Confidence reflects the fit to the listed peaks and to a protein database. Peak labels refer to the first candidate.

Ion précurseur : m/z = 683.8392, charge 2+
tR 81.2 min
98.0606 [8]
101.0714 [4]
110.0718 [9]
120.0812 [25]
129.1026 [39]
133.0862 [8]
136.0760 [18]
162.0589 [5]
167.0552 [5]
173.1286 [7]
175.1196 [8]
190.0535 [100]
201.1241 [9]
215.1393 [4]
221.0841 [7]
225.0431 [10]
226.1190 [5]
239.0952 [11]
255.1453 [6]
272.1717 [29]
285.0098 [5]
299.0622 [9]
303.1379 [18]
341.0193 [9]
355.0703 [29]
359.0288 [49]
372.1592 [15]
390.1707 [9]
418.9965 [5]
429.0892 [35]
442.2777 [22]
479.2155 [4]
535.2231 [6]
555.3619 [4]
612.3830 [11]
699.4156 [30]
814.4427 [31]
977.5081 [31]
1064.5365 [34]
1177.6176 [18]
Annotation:
| m/z | ion |
|---|---|
| 175.1196 | y1 |
| 272.1717 | y2 |
| 442.2777 | y4 |
| 555.3619 | y5 |
| 612.3830 | y6 |
| 699.4156 | y7 |
| 814.4427 | y8 |
| 977.5081 | y9 |
| 1064.5365 | y10 |
| 1177.6176 | y11 |
| 190.0535 | b1 |
| 303.1379 | b2 |
| 390.1707 | b3 |
| 255.1453 | y2-NH3 |
| 372.1592 | b3-H2O |
| 535.2231 | b4-H2O |
| 162.0589 | a1 |
| 173.1286 | LS-CO internal |
| 201.1241 | LS internal |
| 479.2155 | LSYD internal |
| 136.0760 | immonium Y |
Putative IDs:
* (ac)-M(ox)LSYDSGIGLPR, very strong
Chemical formula: C59H95N15O20S
Cleavages seen: 10 of 11
Protein match: Ataxin 2-like (Atxn2l, Q3TGG2)
Taxon: Mus musculus
Observed mass: 1365.664 Da
Order not fixed by the main ion series: G9-L10

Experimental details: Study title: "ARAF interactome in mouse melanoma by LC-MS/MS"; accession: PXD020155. The sample material stems from Mus musculus. Experimental condition: strain: NRAS-mutated mouse melanoma cells; material: cultured melanoma cells; medium: HAM F-12 with 10% fetal bovine serum; extract: anti-ARAF immunoprecipitation, on-bead tryptic digest. Peptides were produced with trypsin as the protease. For these measurements the instrument was Q Exactive HF-X and fragmentation was done by HCD.